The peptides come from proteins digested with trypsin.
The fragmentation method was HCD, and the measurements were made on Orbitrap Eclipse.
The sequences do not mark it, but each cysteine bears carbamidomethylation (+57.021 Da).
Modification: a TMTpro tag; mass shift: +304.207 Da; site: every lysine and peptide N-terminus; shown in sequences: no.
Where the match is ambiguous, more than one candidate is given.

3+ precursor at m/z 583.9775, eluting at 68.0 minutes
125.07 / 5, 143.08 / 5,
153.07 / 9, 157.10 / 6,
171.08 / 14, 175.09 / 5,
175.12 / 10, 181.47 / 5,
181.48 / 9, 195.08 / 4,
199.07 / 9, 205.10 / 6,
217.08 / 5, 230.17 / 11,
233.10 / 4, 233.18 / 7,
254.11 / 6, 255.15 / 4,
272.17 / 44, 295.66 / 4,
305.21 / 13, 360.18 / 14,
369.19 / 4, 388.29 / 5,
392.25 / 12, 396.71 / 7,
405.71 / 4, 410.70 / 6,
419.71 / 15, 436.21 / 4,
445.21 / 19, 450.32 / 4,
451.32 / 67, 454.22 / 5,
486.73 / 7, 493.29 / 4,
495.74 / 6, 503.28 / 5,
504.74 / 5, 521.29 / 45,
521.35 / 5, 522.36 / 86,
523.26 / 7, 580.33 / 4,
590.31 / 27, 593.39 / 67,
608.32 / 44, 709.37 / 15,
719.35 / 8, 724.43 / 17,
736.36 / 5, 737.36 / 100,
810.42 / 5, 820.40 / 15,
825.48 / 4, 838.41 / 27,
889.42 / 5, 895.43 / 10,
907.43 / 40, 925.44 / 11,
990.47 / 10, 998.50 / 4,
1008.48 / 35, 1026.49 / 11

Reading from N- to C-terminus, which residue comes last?
Lysine, K.

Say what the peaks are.
451.32 [y1] | 522.36 [y2] | 593.39 [y3] | 724.43 [y4] | 825.48 [y5] | 392.25 [b1] | 521.29 [b2] | 608.32 [b3] | 737.36 [b4] | 838.41 [b5] | 925.44 [b6] | 1026.49 [b7] | 503.28 [b2-H2O] | 590.31 [b3-H2O] | 719.35 [b4-H2O] | 820.40 [b5-H2O] | 907.43 [b6-H2O] | 1008.48 [b7-H2O] | 493.29 [a2] | 580.33 [a3] | 709.37 [a4] | 810.42 [a5] | 998.50 [a7] | 143.08 [internal AA] | 199.07 [internal ES-H2O] | 205.10 [internal TM-CO] | 217.08 [internal ES] | 233.10 [internal TM] | 305.21 [tag ion]

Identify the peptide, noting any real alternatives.
SESETSTMAAK (0.99)

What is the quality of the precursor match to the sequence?
Since the calculated m/z is 583.9777, the error works out to -0.3 ppm.

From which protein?
Protein ARK2N (ARK2N, Q96B23, Homo sapiens), residues 145 to 155; the same sequence is also encoded elsewhere (other genes: 1).